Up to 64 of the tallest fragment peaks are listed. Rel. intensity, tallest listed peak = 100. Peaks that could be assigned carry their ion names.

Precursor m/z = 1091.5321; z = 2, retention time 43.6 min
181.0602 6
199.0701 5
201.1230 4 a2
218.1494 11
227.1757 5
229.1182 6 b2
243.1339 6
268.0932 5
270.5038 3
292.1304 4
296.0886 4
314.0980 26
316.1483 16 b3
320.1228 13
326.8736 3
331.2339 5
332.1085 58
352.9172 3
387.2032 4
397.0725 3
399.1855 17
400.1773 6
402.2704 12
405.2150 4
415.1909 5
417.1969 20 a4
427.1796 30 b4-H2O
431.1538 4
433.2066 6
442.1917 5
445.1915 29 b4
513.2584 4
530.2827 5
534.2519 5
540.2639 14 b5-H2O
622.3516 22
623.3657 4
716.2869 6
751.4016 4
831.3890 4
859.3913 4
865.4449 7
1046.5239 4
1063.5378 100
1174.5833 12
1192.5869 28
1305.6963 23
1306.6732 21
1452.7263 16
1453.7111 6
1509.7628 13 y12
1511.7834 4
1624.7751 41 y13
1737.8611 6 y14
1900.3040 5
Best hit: VESEIDFLKELQDQETMK (fairly high, 90%)
PTMs: none
Formula: C94H152N22O35S
Calculated mass: 2181.0511 Da
Error: -0.7 ppm
Protein: Restriction endonuclease subunit R (AA973_06220, A0A1A9H9W6)
Location: 814-831
Neutral mass: 2181.050 Da

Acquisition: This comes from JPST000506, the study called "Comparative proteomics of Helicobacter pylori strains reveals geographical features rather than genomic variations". Conditions of this sample: organism: Helicobacter pylori. Digestion enzyme: trypsin.